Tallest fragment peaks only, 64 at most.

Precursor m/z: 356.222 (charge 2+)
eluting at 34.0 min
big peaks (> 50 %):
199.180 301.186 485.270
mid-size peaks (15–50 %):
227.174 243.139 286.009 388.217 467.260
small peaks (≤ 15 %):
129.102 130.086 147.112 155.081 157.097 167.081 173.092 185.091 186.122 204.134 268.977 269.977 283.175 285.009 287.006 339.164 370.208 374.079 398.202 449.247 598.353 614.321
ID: IIPSPGK
Estimated confidence: 99%
Chemical formula: C33H58N8O9
Calculated monoisotopic mass: 710.4327 Da
Intensity explained: 87%
Bond coverage: 6 of 6
Organism: Homo sapiens
Neutral mass: 710.429 Da
Order not shown by the fragments: none
Explained peaks:
y3	301.19
a2	199.18
y5	485.27
y5++	243.14
y5-H2O	467.26
y4	388.22
b2	227.17
y3-H2O	283.18
y2	204.13
y1	147.11
y1-H2O	129.10
int(PS)	185.09
int(PS-CO)	157.10
y4-H2O	370.21
int(PSPG)	339.16
y2-H2O	186.12
y6	598.35
y1-NH3	130.09
int(PG)	155.08
int(PS-H2O)	167.08

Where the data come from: The sample material stems from Homo sapiens. Proteins were subjected to digestion with trypsin. Tandem mass spectra were obtained by HCD.